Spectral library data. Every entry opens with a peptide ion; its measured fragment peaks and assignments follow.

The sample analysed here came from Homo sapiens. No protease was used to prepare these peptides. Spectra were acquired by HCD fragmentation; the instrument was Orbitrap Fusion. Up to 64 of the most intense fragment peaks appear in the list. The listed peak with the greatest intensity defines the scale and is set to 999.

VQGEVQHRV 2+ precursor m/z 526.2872
84.044 -> 53 <imm(E-H2O)>, 84.080 -> 49,
91.603 -> 25, 101.071 -> 42 <imm(Q)>,
110.071 -> 91 <imm(H)>, 112.087 -> 25 <imm(R-NH3)>,
117.102 -> 259, 129.102 -> 50,
141.065 -> 19, 168.076 -> 22,
169.061 -> 22 <int(GE-H2O)>, 173.481 -> 64,
175.119 -> 29, 183.112 -> 29,
186.087 -> 25 <int(QG)>, 187.071 -> 30 <int(GE)>,
194.081 -> 50, 200.139 -> 35 <a2>,
211.107 -> 123 <b2-NH3>, 228.134 -> 206 <b2>,
249.098 -> 27, 274.187 -> 63 <y2>,
277.140 -> 45, 285.155 -> 48 <b3>,
294.167 -> 22 <int(HR)>, 297.119 -> 19 <int(QGE-H2O)>,
298.103 -> 28, 312.177 -> 31,
315.130 -> 26 <int(QGE)>, 351.166 -> 22,
369.177 -> 32, 379.161 -> 23,
388.172 -> 28, 394.220 -> 52 <y3-NH3>,
411.246 -> 119 <y3>, 412.722 -> 63 <y7^2>,
414.198 -> 44 <b4>, 418.212 -> 43,
418.706 -> 29, 440.236 -> 32,
459.232 -> 29 <b8-NH3^2>, 467.746 -> 159 <b8^2>,
468.240 -> 185 <y8-NH3^2>, 476.751 -> 118 <y8^2>,
504.269 -> 35, 505.253 -> 23,
508.767 -> 108, 517.776 -> 22 <precursor-NH3^2>,
521.296 -> 22 <y4-H2O>, 522.280 -> 34 <y4-NH3>,
539.305 -> 241 <y4>, 551.257 -> 22,
638.373 -> 156 <y5>, 707.359 -> 25,
725.368 -> 147, 767.415 -> 81 <y6>,
792.383 -> 25, 806.426 -> 18 <y7-H2O>,
807.410 -> 38 <y7-NH3>, 824.436 -> 999 <y7>,
836.403 -> 20, 923.420 -> 27,
935.469 -> 68 <y8-NH3>, 952.494 -> 70 <y8>
Confidence: 0.99

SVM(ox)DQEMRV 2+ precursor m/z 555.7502
84.044 -> 37 <imm(E-H2O)>, 84.081 -> 67,
86.096 -> 85, 87.055 -> 58,
101.071 -> 61 <imm(Q)>, 104.053 -> 32 <imm(M)>,
110.071 -> 68, 112.087 -> 32 <imm(R-NH3)>,
114.091 -> 81, 120.048 -> 27,
129.102 -> 76, 159.113 -> 999 <a2>,
166.053 -> 63, 166.086 -> 44,
173.481 -> 61, 175.119 -> 35,
187.108 -> 329 <b2>, 199.071 -> 36,
244.093 -> 37 <int(DQ)>, 257.161 -> 49 <y2-NH3>,
263.070 -> 75 <int(M(ox)D)>, 267.101 -> 46,
270.145 -> 37 <b3-CH4SO>, 274.188 -> 172 <y2>,
275.106 -> 28, 306.160 -> 72,
327.130 -> 34, 334.144 -> 109 <b3>,
391.129 -> 34 <int(M(ox)DQ)>, 401.150 -> 47,
404.160 -> 38, 405.228 -> 213 <y3>,
419.160 -> 28, 422.188 -> 35,
430.701 -> 110 <y7-CH4SO^2>, 435.202 -> 39,
453.694 -> 30 <y7-H2O^2>, 462.699 -> 456 <y7^2>,
465.211 -> 32, 497.211 -> 191 <b8^2>,
504.250 -> 32, 514.233 -> 121,
523.751 -> 106 <precursor-CH4SO^2>, 532.245 -> 125,
534.271 -> 187 <y4>, 546.233 -> 35,
546.742 -> 133 <precursor-H2O^2>, 561.235 -> 41,
563.261 -> 75, 577.224 -> 40 <b5>,
579.245 -> 269, 588.281 -> 27,
644.320 -> 28 <y5-H2O>, 645.303 -> 105 <y5-NH3>,
662.329 -> 352 <y5>, 678.287 -> 72,
706.271 -> 37 <b6>, 761.325 -> 104,
777.355 -> 599 <y6>, 787.338 -> 39,
833.369 -> 43, 837.312 -> 36 <b7>,
860.392 -> 367 <y7-CH4SO>, 924.390 -> 694 <y7>
Confidence: 0.99

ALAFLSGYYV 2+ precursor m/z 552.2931
84.044 -> 106, 84.081 -> 252,
86.096 -> 660 <imm(L/I)>, 91.054 -> 40,
102.055 -> 36, 110.071 -> 42,
118.086 -> 239 <y1>, 119.049 -> 43,
120.081 -> 221 <imm(F)>, 129.102 -> 177,
132.102 -> 75, 136.070 -> 33,
136.076 -> 999 <imm(Y)>, 157.134 -> 138 <a2>,
173.129 -> 35 <int(LS-CO)>, 173.481 -> 125,
185.129 -> 208 <b2>, 187.144 -> 49,
197.128 -> 31, 201.124 -> 40 <int(LS)>,
215.139 -> 35, 219.113 -> 51 <int(AF)>,
243.134 -> 32, 256.166 -> 112 <b3>,
281.150 -> 210 <y2>, 308.124 -> 65 <int(SGY)>,
332.197 -> 37 <int(LAF)>, 337.163 -> 116,
338.626 -> 33, 375.238 -> 41 <a4>,
403.233 -> 72 <b4>, 430.707 -> 35,
471.188 -> 40 <int(SGYY)>, 486.221 -> 53,
486.724 -> 54, 488.322 -> 34 <a5>,
490.265 -> 43, 493.753 -> 45,
495.229 -> 224, 516.317 -> 60 <b5>,
525.871 -> 43, 533.097 -> 51,
535.622 -> 46, 536.029 -> 34,
540.916 -> 42, 541.139 -> 46,
543.650 -> 36, 544.209 -> 33,
574.301 -> 34, 581.969 -> 41,
587.776 -> 36, 588.266 -> 81 <y5>,
617.376 -> 44, 626.254 -> 39,
638.517 -> 39, 651.348 -> 47,
660.369 -> 32 <b7>, 662.219 -> 31,
701.352 -> 38 <y6>, 805.422 -> 44 <b8-H2O>,
823.433 -> 183 <b8>, 848.416 -> 38 <y7>,
919.457 -> 55 <y8>, 986.494 -> 192 <b9>
Confidence: 0.99

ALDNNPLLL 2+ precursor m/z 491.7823
86.096 -> 999 <imm(L/I)>, 87.055 -> 22 <imm(N)>,
120.081 -> 15, 132.102 -> 396 <y1>,
136.076 -> 34, 157.134 -> 151 <a2>,
183.149 -> 80 <int(PL-CO)>, 185.129 -> 77 <b2>,
199.181 -> 22, 203.139 -> 23,
211.144 -> 68 <int(PL)>, 212.067 -> 17,
227.176 -> 14 <y2-H2O>, 229.093 -> 27 <int(NN)>,
230.077 -> 45 <int(DN)>, 237.124 -> 29,
245.186 -> 286 <y2>, 263.139 -> 19,
282.182 -> 25, 300.156 -> 24 <b3>,
309.084 -> 15, 313.151 -> 20,
324.229 -> 26 <int(PLL)>, 325.188 -> 16 <int(NPL)>,
327.094 -> 46, 344.120 -> 51 <int(DNN)>,
355.696 -> 46, 369.693 -> 110,
395.266 -> 16, 398.131 -> 14,
413.215 -> 18, 414.199 -> 22 <b4>,
415.158 -> 22, 422.204 -> 19,
424.147 -> 26, 426.235 -> 125,
439.230 -> 20 <int(NNPL)>, 440.178 -> 15,
441.174 -> 24 <int(DNNP)>, 455.323 -> 134 <y4>,
457.205 -> 16 <int(LDNN)>, 466.194 -> 32,
483.220 -> 35, 494.189 -> 35,
509.237 -> 15, 510.293 -> 14,
511.215 -> 105 <b5-NH3>, 528.242 -> 255 <b5>,
537.231 -> 26, 554.258 -> 20,
591.242 -> 27, 596.304 -> 19,
608.269 -> 92 <b6-NH3>, 625.295 -> 115 <b6>,
650.315 -> 30, 667.341 -> 35,
693.357 -> 28, 704.326 -> 36,
710.383 -> 23 <a7>, 721.352 -> 178 <b7-NH3>,
738.379 -> 345 <b7>, 780.359 -> 17,
834.437 -> 107 <b8-NH3>, 851.462 -> 212 <b8>
Confidence: 0.98

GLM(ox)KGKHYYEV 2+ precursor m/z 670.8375
110.071 -> 298 <imm(H)>, 118.086 -> 114 <y1>,
129.102 -> 534, 136.075 -> 861 <imm(Y)>,
143.117 -> 840 <a2>, 171.112 -> 361 <b2>,
173.479 -> 264, 183.112 -> 203,
212.139 -> 219, 225.170 -> 128,
226.118 -> 103, 229.118 -> 375 <y2-H2O>,
231.124 -> 416, 247.129 -> 179 <y2>,
265.118 -> 203 <int(YE-CO)>, 273.135 -> 134 <int(HY-CO)>,
293.113 -> 315 <int(YE)>, 299.139 -> 226,
301.129 -> 284 <int(HY)>, 354.212 -> 115,
360.030 -> 125, 361.024 -> 136,
410.192 -> 141 <y3>, 420.248 -> 120,
432.087 -> 132, 446.183 -> 166,
451.279 -> 103 <int(KGKH)>, 467.298 -> 117,
472.289 -> 136, 486.245 -> 112 <int(GKHY)>,
500.284 -> 151, 501.779 -> 202,
515.776 -> 290, 533.778 -> 215,
547.778 -> 331 <b9^2>, 580.299 -> 417,
589.300 -> 105, 598.299 -> 118,
612.297 -> 698 <b10^2>, 619.202 -> 110,
619.574 -> 121, 621.305 -> 177,
629.831 -> 115, 631.359 -> 135 <b6>,
638.839 -> 999 <precursor-CH4SO^2>, 642.391 -> 258,
654.549 -> 115, 661.831 -> 195 <precursor-H2O^2>,
662.512 -> 174, 686.411 -> 228,
710.314 -> 216 <y5>, 719.864 -> 113,
750.404 -> 264 <b7-H2O>, 762.780 -> 127,
778.350 -> 128, 867.482 -> 200 <b8-CH4SO>,
895.430 -> 362 <y7>, 906.450 -> 131,
931.483 -> 285 <b8>, 989.488 -> 131,
1023.526 -> 291 <y8>, 1030.547 -> 142 <b9-CH4SO>,
1106.556 -> 140 <y9-CH4SO>, 1170.558 -> 128 <y9>
Confidence: 0.99